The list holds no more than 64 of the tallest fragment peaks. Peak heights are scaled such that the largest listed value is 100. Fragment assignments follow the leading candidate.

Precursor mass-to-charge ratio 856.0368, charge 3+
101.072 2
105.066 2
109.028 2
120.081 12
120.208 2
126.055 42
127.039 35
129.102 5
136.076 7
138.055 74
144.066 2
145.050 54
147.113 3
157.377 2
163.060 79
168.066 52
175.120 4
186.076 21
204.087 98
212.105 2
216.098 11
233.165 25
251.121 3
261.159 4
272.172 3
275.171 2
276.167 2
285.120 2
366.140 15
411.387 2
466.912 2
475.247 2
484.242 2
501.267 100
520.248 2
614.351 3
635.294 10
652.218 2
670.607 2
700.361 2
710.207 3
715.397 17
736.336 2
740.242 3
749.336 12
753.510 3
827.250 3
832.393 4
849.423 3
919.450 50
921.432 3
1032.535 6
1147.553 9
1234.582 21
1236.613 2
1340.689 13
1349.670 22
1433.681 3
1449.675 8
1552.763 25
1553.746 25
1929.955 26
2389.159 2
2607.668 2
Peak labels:
147.11	y1
275.17	y2
501.27	y4
614.35	y5
715.40	y6
635.29	b5
736.34	b6
849.42	b7
129.10	y1-H2O
484.24	y4-NH3
832.39	b7-NH3
251.12	a2
138.06	ox HexNAc fragment
144.07	ox HexNAc fragment
168.07	ox HexNAc-2H2O
186.08	ox HexNAc-H2O
204.09	ox HexNAc
366.14	ox HexHexNAc
1349.67	Y0
1552.76	Y1
101.07	imm(Q)
120.08	imm(F)
Sequences that fit: {"FMEN(HexNAc2Hex5)ITIPEQK": "high"}
Precursor error: -1.6 ppm
Bonds covered: 5 of 10
Stretches of unproven order: F1-I5, P8-E9

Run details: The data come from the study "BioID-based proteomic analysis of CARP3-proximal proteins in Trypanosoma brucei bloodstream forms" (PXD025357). Sample source (organism): Trypanosoma brucei. Experimental condition: material: cells; time: bloodstream form. Enzymatic digestion was performed using trypsin. Measured on Q Exactive. Fragment peaks have been charge-reduced to 1+ wherever their charge could be determined.